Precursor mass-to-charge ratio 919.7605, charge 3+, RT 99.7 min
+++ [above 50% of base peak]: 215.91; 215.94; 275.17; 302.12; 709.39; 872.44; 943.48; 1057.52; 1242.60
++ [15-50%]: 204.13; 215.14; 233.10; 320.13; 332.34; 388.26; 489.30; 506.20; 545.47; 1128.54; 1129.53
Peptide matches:
  MTSMMLGTFSNGTGVNANAYGYTLAGK: fairly confident
Modifications: none
Elemental formula: C118H185N31O39S3
Theoretical neutral mass: 2756.2608 Da
Precursor mass error: -0.4 ppm
Explained intensity: 69%
Bonds covered: 11 of 26
Taxon: Streptococcus mutans
Precursor neutral mass: 2756.260 Da
Residues whose order the peaks leave open: M1-T2, M4-V15, N16-A17, G21-Y22, G26-K27
Ion assignments: y2 at 204.13; y3 at 275.17; y4 at 388.26; y5 at 489.30; y7 at 709.39; y8 at 872.44; y9 at 943.48; y10 at 1057.52; y12 at 1242.60; b2 at 233.10; b3 at 320.13; b3-H2O at 302.12; TL internal at 215.14

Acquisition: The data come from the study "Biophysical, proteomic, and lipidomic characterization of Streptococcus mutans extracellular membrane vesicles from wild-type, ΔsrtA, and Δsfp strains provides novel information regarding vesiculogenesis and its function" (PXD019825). Source organism: Streptococcus mutans serotype C. Protease used: trypsin. Mass spectrometer used: Q Exactive HF.